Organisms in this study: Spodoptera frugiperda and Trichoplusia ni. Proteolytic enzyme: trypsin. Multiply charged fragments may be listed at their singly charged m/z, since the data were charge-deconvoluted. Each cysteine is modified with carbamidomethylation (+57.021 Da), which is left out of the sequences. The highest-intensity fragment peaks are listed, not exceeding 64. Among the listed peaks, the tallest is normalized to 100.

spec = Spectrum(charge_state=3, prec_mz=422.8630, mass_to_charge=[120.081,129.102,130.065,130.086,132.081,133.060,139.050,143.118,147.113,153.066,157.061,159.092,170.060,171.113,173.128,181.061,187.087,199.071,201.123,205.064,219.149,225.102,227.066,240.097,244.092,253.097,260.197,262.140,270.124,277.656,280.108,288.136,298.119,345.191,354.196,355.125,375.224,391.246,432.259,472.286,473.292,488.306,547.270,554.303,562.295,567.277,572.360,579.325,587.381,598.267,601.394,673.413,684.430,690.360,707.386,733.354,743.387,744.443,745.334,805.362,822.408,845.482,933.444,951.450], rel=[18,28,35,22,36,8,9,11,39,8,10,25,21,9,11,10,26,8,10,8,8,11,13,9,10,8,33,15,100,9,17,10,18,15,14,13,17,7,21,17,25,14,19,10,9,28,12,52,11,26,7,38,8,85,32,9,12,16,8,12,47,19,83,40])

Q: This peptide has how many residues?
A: Peptide length = 9 residues.

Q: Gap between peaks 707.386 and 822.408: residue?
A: They sit 115.022 apart, and that matches aspartate (D) (residue mass 115.027).

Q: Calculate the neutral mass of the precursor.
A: With 1.00728 as the proton mass, (m/z − 1.00728) × 3 = 1265.567 Da.

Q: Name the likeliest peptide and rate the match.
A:
1. EWEDQFREK | firm

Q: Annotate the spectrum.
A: [(120.081, "imm. F"), (129.102, "y1-H2O"), (130.086, "y1-NH3"), (147.113, "y1"), (159.092, "imm. W"), (288.136, "a2"), (298.119, "b2-H2O"), (345.191, "y5-H2O++"), (354.196, "y5++"), (432.259, "y3"), (562.295, "y4-NH3"), (579.325, "y4"), (690.360, "y5-NH3"), (707.386, "y5"), (822.408, "y6"), (933.444, "y7-H2O"), (951.450, "y7")]

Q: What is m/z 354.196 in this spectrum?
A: The peak at m/z 354.196 comes from y5++, that is, the last 5 residues (QFREK), charge 2+.

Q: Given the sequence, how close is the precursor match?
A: -0.4 ppm, based on a calculated m/z of 422.8632.

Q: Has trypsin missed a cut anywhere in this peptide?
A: Yes, 1: after R7.